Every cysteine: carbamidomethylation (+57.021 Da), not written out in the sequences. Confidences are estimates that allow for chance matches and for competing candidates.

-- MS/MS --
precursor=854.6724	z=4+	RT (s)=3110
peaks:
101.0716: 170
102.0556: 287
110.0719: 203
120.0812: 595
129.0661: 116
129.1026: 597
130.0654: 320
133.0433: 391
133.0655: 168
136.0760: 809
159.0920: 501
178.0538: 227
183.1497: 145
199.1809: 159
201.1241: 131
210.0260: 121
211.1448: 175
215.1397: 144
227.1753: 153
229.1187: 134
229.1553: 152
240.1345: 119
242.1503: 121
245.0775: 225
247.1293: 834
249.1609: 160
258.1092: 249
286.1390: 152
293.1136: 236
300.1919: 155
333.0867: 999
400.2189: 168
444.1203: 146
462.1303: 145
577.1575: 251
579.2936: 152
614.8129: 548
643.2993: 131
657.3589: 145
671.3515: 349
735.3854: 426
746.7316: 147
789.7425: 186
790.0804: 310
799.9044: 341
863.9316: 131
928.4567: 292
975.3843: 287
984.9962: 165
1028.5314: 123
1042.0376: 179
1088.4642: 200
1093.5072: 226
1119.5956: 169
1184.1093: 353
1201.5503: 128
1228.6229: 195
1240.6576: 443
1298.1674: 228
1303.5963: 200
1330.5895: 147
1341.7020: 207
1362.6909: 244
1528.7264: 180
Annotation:
m/z 247.1293: y2 +LD
m/z 1028.5314: b10
m/z 579.2936: b11^2 +E
m/z 1228.6229: b12 +A
m/z 614.8129: b12^2
m/z 1341.7020: b13 +L
m/z 671.3515: b13^2
m/z 735.3854: b14^2 +Q
m/z 799.9044: b15^2 +E
m/z 863.9316: b16^2 +Q
m/z 928.4567: b17^2 +E
m/z 984.9962: b18^2 +L
m/z 1119.5956: b20^2 +LR
m/z 746.7316: b20^3
m/z 1184.1093: b21^2 +E
m/z 789.7425: b21^3
m/z 1240.6576: b22^2 +L
m/z 1298.1674: b23^2 +D
m/z 1362.6909: b24^2 +E
m/z 1528.7264: b27^2 +CGD
m/z 229.1187: y2-H2O
m/z 258.1092: int. GAE
m/z 286.1390: int. GDL
m/z 333.0867: int. CGD
m/z 462.1303: int. DECG
m/z 101.0716: imm Q
m/z 102.0556: imm E
m/z 133.0433: imm C(cam)
m/z 790.0804: b21^3 13C
Peptide: KTGQKGAEIDEALQEQELLRELDECGDLLD
Estimated probability: 99%
Modifications: only the fixed ones
Calculated mass: 3414.6461 Da
Precursor error: +4.2 ppm
Bond coverage: 16 of 29
Neutral mass: 3414.660 Da
Order taken from the database: K1-D10, L19-R20, C25-D27, L29-D30

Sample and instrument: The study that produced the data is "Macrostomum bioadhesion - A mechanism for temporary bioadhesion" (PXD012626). The specimen is from Macrostomum lignano. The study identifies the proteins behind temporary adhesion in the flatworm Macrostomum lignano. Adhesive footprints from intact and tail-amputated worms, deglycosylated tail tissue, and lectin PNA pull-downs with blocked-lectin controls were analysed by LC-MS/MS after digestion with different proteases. Footprint, tail tissue or PNA pull-down proteins reduced (DTT), alkylated (iodoacetamide), digested with trypsin, chymotrypsin, V8, LysC or LysN, ZipTip C18 cleanup; nano-HPLC C18 column coupled to Q Exactive. Sample details: strain: DV1; material: tail tissue; extract: deglycosylated. The digestion used Lys-N. Run on Q Exactive, fragmented with HCD.